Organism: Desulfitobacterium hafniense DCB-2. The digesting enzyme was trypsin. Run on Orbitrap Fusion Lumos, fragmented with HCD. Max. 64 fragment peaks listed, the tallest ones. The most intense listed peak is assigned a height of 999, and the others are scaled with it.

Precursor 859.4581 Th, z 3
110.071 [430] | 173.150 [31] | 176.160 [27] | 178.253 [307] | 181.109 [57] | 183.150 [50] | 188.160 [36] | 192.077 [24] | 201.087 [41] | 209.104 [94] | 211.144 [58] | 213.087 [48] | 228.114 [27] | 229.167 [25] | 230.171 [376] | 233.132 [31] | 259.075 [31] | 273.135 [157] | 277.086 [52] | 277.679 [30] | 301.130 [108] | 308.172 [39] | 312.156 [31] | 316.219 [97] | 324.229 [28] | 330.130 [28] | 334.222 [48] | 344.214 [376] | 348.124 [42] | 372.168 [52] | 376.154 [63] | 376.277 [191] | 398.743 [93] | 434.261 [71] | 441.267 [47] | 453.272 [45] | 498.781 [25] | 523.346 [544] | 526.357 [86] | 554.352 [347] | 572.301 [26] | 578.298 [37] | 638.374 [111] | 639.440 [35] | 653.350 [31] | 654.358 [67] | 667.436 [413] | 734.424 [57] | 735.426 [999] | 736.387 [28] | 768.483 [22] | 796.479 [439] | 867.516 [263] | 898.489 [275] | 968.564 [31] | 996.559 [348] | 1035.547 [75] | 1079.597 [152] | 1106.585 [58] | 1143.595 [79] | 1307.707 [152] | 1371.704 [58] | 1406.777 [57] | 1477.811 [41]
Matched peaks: 376.28 y1, 523.35 y2, 638.37 y3, 735.43 y4, 898.49 y5, 1035.55 y6, 1106.59 y7, 344.21 b1, 441.27 b2, 554.35 b3, 667.44 b4, 796.48 b5, 867.52 b6, 996.56 b7, 1143.60 b8, 1371.70 b10, 1079.60 b8-CH4SO, 1307.71 b10-CH4SO, 1406.78 b11-CH4SO, 1477.81 b12-CH4SO, 316.22 a1, 526.36 a3, 639.44 a4, 768.48 a5, 968.56 a7, 181.11 internal AH-CO, 183.15 internal PL-CO, 201.09 internal EA, 209.10 internal AH, 211.14 internal PL, 213.09 internal PD, 259.08 internal EM[Oxidation]-H2O, 273.14 internal HY-CO, 277.09 internal EM[Oxidation], 301.13 internal HY, 308.17 internal VAH, 324.23 internal PLI, 330.13 internal EAE, 348.12 internal AEM[Oxidation], 372.17 internal AHY, 376.15 internal M[Oxidation]ID, 453.27 internal PLIE, 653.35 internal PLIEAE, 110.07 immonium H, 230.17 intact tag
Putative peptide: [TMT6plex]-NPLIEAEM[Oxidation]IDVAHYPDFK[TMT6plex] - 99%
Modifications: a TMT 6/10/11-plex tag on the N-terminus, oxidation on M8 and a TMT 6/10/11-plex tag on K18
Chemical formula: C112[13C]8H184N24[15N]2O34S
Theoretical neutral mass: 2575.3398 Da
Explained intensity: 87%
Bond coverage: 16 of 17
Taxon: Desulfitobacterium hafniense
Neutral mass: 2575.352 Da
Stretches of unproven order: I9-D10